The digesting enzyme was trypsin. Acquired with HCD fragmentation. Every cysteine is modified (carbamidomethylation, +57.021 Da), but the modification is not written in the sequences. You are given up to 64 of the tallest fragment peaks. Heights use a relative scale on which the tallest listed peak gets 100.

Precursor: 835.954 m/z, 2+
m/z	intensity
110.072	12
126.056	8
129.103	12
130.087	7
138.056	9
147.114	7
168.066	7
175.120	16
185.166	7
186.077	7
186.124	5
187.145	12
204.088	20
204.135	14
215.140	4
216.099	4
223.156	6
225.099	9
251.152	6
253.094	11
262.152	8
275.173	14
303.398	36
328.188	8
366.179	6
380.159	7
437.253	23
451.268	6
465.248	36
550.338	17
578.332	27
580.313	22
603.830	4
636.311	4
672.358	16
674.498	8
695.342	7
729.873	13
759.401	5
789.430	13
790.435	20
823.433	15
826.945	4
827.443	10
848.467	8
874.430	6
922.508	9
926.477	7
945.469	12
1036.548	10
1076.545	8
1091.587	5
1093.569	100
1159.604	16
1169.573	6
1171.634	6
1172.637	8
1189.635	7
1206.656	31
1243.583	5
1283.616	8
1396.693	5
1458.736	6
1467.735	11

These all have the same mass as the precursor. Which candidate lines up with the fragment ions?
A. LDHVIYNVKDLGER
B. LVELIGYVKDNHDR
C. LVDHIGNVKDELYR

Final answer: C, LVDHIGNVKDELYR. Count of matched b and y ions: 7 for A, 3 for B and 18 for C.

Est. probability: 99%
Assignments:
- 175.12: y1
- 451.27: y3
- 580.31: y4
- 695.34: y5
- 823.43: y6
- 922.51: y7
- 1036.55: y8
- 1093.57: y9
- 1206.66: y10
- 603.83: y10^2
- 672.36: y11^2
- 1458.74: y12
- 729.87: y12^2
- 328.19: b3
- 465.25: b4
- 578.33: b5
- 848.47: b8
- 1091.59: b10
- 1076.55: y9-NH3
- 1189.64: y10-NH3
- 185.17: a2
- 437.25: a4
- 550.34: a5
- 826.95: precursor-H2O^2
- 827.44: precursor-NH3^2
- 223.16: int. HI-CO
- 225.10: int. DH-CO
- 251.15: int. HI
- 253.09: int. DH
- 366.18: int. DHI
- 110.07: Imm-H